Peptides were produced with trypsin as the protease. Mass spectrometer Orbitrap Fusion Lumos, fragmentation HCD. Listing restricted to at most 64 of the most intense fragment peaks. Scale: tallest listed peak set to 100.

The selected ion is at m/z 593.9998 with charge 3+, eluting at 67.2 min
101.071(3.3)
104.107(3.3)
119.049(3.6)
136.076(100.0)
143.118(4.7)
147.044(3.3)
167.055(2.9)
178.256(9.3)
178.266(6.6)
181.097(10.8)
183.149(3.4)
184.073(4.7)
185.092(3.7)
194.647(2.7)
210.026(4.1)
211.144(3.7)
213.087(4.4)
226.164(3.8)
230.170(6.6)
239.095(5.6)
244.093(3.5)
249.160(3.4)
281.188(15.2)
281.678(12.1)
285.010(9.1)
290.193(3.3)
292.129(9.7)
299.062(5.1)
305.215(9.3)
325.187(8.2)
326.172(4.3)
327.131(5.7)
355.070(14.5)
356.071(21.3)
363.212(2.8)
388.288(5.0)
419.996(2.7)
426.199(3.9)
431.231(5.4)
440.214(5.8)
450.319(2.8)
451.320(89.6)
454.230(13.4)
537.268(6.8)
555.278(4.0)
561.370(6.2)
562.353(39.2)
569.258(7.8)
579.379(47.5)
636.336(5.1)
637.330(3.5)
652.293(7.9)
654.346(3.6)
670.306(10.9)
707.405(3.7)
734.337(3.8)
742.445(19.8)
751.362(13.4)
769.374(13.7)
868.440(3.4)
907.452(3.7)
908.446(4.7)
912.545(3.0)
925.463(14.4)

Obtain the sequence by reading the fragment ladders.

The precursor m/z of 593.9998 at charge 3+ translates to a neutral mass of 1778.978 Da.

y series, read from the C-terminus, starting from water plus a proton (19.018):
y1 451.320: +432.302 = K(+304.21)
y2 579.379: +128.059 = Q
y3 742.445: +163.066 = Y
y5 912.545: +170.100 = maybe A + V, or G + L/I; order not shown
Between the last y ion and the whole peptide (MH+): 867.44 = a gap (residues unknown)

b fragments, read from the N-terminus, starting with one proton (1.007):
b2 213.087: +212.080 = maybe D + P; order not shown
b3 326.172: +113.085 = L/I
b4 440.214: +114.042 = N
b5 569.258: +129.044 = E
b6 670.306: +101.048 = T
b7 769.374: +99.068 = V
b8 868.440: +99.066 = V
b9 925.463: +57.023 = G

Joining the ladders at b 925.463 and y 742.445: 113.08 = L/I

These steps get as far as [212.080]LNETVVGLYQK[TMTpro], leaving the gaps open. Leu and Ile weigh the same, so both are written L.

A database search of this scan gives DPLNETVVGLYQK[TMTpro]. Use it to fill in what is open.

DP weighs 212.080, for the gap of 212.080.
The peptide's calculated mass is 1778.974 Da.

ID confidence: 0.99
Annotation: 101.071 -> immonium Q, 136.076 -> immonium Y, 183.149 -> int(PL-CO), 185.092 -> a2, 211.144 -> int(PL), 213.087 -> b2, 226.164 -> y1^2+, 244.093 -> int(NE), 281.678 -> y2-NH3^2+, 290.193 -> y2^2+, 292.129 -> int(YQ), 305.215 -> tag ion, 325.187 -> int(PLN), 326.172 -> b3, 363.212 -> y3-NH3^2+, 440.214 -> b4, 451.320 -> y1, 454.230 -> int(PLNE), 555.278 -> int(PLNET), 561.370 -> y2-H2O, 562.353 -> y2-NH3, 569.258 -> b5, 579.379 -> y2, 652.293 -> b6-H2O, 654.346 -> int(PLNETV), 670.306 -> b6, 742.445 -> y3, 751.362 -> b7-H2O, 769.374 -> b7, 868.440 -> b8, 907.452 -> b9-H2O, 912.545 -> y5, 925.463 -> b9